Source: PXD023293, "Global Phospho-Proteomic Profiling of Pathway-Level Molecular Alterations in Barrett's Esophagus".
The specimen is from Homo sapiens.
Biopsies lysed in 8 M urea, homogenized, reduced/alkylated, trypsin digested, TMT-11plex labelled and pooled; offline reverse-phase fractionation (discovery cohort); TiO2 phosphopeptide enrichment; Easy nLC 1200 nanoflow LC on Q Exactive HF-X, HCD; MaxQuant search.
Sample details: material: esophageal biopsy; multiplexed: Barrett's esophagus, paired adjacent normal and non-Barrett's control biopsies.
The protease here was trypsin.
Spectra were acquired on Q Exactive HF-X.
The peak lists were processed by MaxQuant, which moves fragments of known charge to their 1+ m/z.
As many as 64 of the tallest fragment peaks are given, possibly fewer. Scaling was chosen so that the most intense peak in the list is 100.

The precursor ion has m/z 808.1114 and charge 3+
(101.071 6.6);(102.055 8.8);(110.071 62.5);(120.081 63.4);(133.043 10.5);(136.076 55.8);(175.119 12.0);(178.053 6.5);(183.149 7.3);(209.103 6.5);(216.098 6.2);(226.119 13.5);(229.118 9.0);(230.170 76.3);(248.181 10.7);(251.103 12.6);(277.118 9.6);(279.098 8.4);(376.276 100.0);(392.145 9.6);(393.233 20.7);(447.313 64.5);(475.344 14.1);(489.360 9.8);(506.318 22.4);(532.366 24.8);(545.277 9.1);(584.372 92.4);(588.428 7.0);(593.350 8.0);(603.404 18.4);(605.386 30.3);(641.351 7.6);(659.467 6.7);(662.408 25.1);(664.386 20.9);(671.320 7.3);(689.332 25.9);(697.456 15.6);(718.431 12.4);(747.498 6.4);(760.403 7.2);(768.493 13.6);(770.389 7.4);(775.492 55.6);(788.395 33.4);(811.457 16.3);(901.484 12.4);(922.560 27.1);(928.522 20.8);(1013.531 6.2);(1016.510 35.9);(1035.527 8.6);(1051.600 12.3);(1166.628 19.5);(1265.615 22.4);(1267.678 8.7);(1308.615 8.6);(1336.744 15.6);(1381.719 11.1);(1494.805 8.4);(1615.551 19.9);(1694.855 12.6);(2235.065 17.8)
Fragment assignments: y1 376.276; y2 447.313; y3 584.372; y4 697.456; y5 768.493; y6 928.522; b1 393.233; b2 506.318; b3 605.386; b4 662.408; b5 775.492; b6 922.560; b7 1051.600; b8 1166.628; b9 1267.678; b10 1381.719; b11 1494.805; a5 747.498; int. HA 209.103; int. TN 216.098; int. FE 277.118; int. FED 392.145; imm(E) 102.055; imm(H) 110.071; imm(F) 120.081; imm(C(cam)) 133.043; imm(Y) 136.076; intact tag 230.170
Peptide: (+229.16)-YLVGLFEDTNLC(+57.02)AIHAK(+229.16) [confident, 99%]
Molecular formula: C105[13C]8H178N24[15N]2O30S
Calculated mass: 2421.3132 Da
Error: -0.3 ppm